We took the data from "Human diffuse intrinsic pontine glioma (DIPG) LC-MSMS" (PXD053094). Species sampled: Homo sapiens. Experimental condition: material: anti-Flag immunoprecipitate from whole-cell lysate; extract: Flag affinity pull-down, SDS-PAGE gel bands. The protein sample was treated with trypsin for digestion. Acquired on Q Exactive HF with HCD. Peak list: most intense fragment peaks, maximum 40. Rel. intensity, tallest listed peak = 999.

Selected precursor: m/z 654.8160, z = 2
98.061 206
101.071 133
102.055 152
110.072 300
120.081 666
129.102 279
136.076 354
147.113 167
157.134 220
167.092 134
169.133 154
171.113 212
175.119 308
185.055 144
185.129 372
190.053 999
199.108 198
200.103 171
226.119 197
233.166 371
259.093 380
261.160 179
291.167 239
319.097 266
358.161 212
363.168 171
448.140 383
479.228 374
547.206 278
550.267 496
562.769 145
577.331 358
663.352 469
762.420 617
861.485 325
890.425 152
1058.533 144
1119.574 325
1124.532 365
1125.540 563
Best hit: (+42.01)-M(+15.99)EEVVIAGMSGK, probability 0.99
Mods: acetylation on the N-terminus and oxidation on M1
Elemental formula: C54H93N13O20S2
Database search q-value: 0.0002
Source protein: Fatty acid synthase (FASN, P49327)
Position in protein: 1-12
Neutral mass: 1307.617 Da
Fragment annotation: 147.113 -> y1, 291.167 -> y3, 479.228 -> y5, 550.267 -> y6, 663.352 -> y7, 762.420 -> y8, 861.485 -> y9, 1119.574 -> y11, 190.053 -> b1, 319.097 -> b2, 448.140 -> b3, 547.206 -> b4, 129.102 -> y1-H2O, 157.134 -> internal-IA-CO, 185.129 -> internal-IA, 259.093 -> internal-EE, 358.161 -> internal-EEV, 102.055 -> imm E